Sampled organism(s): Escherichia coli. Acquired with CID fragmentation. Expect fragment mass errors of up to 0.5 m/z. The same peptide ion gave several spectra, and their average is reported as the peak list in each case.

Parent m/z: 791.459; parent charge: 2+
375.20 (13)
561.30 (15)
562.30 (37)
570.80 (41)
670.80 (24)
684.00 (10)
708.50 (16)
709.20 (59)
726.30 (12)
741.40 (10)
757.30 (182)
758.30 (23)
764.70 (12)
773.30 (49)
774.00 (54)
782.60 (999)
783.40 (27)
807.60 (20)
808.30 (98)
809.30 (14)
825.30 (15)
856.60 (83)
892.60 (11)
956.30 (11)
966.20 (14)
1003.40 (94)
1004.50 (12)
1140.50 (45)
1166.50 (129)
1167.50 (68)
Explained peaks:
375.20  y3
570.80  y10^2
670.80  y12^2
709.20  b6-NH3
726.30  b6
757.30  y7
758.30  y7 13C
782.60  p-H2O^2
808.30  b7-NH3
809.30  b7-NH3 13C
825.30  b7
856.60  y8
1003.40  y9
1004.50  y9 13C
1140.50  y10
First choice: QISLHFVPTAILSR
Estimated probability: 0.90
Could also be: nothing close
Molecular formula: C73H120N20O19
Calculated monoisotopic mass: 1580.9039 Da
Intensity explained: 78%
Source protein: Molybdopterin adenylyltransferase (mog, P0AF03)
Species: Escherichia coli